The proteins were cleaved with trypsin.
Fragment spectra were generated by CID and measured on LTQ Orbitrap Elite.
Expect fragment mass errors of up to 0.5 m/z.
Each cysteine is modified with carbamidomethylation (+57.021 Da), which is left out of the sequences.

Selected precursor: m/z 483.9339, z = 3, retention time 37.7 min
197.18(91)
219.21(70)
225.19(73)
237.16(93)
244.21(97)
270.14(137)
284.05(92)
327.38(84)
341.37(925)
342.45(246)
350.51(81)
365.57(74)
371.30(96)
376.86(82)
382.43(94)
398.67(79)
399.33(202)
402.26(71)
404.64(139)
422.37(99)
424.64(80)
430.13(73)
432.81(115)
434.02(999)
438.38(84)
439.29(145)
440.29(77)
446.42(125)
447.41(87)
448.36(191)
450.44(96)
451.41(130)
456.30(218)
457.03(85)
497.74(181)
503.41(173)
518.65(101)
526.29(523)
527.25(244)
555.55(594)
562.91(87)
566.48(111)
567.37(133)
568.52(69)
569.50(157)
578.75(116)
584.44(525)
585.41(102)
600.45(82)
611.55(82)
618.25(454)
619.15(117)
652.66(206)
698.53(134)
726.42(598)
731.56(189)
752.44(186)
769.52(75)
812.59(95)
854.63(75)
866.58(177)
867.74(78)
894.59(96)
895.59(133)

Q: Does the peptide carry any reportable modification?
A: No, none.

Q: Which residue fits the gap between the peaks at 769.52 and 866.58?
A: Here the gap is 97.06, a match for proline (P) with its residue mass of 97.05.

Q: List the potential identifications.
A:
1) SKPVTAPAELDPPK [99%]

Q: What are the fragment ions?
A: 244.21 y2 +PK; 341.37 y3 +P; 456.30 y4 +D; 698.53 y6 +EL; 769.52 y7 +A; 866.58 y8 +P; 434.02 y8++; 618.25 y12++; 584.44 b6; 555.55 b11++; 652.66 b13++ +PP; 438.38 y4-H2O; 439.29 y4-NH3; 566.48 b6-H2O; 567.37 b6-NH3; 569.50 y5 or y11++; 752.44 b8 or y7-NH3; 585.41 b6 13C; 867.74 y8 13C

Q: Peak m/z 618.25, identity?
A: What appears at m/z 618.25 is y12++, namely the last 12 residues (PVTAPAELDPPK), charge 2+.

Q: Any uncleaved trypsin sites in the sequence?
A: No missed sites.